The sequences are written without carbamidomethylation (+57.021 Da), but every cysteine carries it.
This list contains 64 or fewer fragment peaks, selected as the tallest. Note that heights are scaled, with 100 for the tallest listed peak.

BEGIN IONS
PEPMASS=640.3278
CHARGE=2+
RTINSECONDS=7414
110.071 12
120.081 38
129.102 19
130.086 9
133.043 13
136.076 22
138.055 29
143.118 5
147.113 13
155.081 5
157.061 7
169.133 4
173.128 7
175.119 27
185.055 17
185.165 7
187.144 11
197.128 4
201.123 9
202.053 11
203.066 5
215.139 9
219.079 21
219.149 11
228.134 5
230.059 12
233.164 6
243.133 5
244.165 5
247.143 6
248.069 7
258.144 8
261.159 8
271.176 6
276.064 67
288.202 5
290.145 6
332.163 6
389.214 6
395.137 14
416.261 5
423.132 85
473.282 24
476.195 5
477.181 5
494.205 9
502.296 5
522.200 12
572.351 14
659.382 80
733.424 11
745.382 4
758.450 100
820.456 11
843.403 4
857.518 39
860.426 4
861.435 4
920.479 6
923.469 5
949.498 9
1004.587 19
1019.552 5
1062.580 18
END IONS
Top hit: CDFVVSVGGALR
ID confidence: 0.99
Formula: C55H90N16O17S; Share of listed intensity explained: 60%; Bond coverage: 9 of 11; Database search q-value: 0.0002; Observed mass: 1278.641 Da; Stretches of unproven order: C1-D2, G9-A10
Matched peaks: 120.081 (imm F), 133.043 (a(1)), 175.119 (y(1)), 219.149 (int FV-CO), 247.143 (int FV), 248.069 (a(2)), 271.176 (y(2)-NH3), 276.064 (b(2)), 288.202 (y(2)), 395.137 (a(3)), 416.261 (y(4)), 423.132 (b(3)), 473.282 (y(5)), 494.205 (a(4)), 522.200 (b(4)), 572.351 (y(6)), 659.382 (y(7)), 758.450 (y(8)), 857.518 (y(9)), 1004.587 (y(10))

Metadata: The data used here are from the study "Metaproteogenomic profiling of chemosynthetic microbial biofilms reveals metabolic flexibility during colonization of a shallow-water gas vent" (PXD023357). Recorded for this sample: organism: microbial mat metagenome (Epsilon- and Gammaproteobacteria); material: filamentous microbial biofilm; setting: shallow-water marine gas vent, about 3 m depth; extract: total protein, Laemmli buffer and urea, in-gel trypsin digest; method: label-free nanoLC-MS/MS, C18, Q Exactive HF, data-dependent acquisition. The proteins were cleaved with trypsin.